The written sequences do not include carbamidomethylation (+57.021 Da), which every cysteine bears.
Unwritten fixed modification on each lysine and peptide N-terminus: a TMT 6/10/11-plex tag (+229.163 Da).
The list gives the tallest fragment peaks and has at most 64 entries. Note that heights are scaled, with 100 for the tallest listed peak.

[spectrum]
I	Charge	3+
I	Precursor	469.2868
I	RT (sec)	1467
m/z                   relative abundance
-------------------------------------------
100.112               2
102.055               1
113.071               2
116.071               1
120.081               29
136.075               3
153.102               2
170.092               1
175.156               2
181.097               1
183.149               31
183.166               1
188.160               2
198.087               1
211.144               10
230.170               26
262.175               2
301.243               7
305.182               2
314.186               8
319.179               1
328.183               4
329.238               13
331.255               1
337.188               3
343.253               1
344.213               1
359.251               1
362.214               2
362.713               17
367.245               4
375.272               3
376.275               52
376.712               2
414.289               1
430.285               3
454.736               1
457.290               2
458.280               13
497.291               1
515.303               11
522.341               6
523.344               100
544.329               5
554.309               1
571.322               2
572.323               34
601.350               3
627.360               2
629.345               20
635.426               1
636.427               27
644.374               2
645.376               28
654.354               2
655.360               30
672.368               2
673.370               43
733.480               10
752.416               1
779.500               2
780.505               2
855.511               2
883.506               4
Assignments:
376.275 y1
523.344 y2
262.175 y2²⁺
636.427 y3
733.480 y4
367.245 y4²⁺
329.238 b1
458.280 b2
515.303 b3
572.323 b4
673.370 b5
883.506 b7
359.251 y1-NH3
497.291 b3-H2O
554.309 b4-H2O
655.360 b5-H2O
752.416 b6-H2O
301.243 a1
430.285 a2
544.329 a4
645.376 a5
855.511 a7
183.149 int PL-CO
211.144 int PL
102.055 imm. E
120.081 imm. F
230.170 whole tag
First choice: VEGGTPLFK, probability 99%
Mods: only the fixed ones
Elemental formula: C60[13C]8H110N12[15N]2O17
Precursor mass error: +0.2 ppm
Intensity explained: 81%
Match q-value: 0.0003

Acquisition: The sample material stems from Gallus gallus. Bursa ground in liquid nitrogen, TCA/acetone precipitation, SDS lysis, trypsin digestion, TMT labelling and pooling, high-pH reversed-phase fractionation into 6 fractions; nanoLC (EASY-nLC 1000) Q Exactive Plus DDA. Recorded for this sample: strain: specific-pathogen-free chicken; material: bursa of Fabricius; fraction: 5. The sample was digested using trypsin. Instrument: Q Exactive Plus, HCD.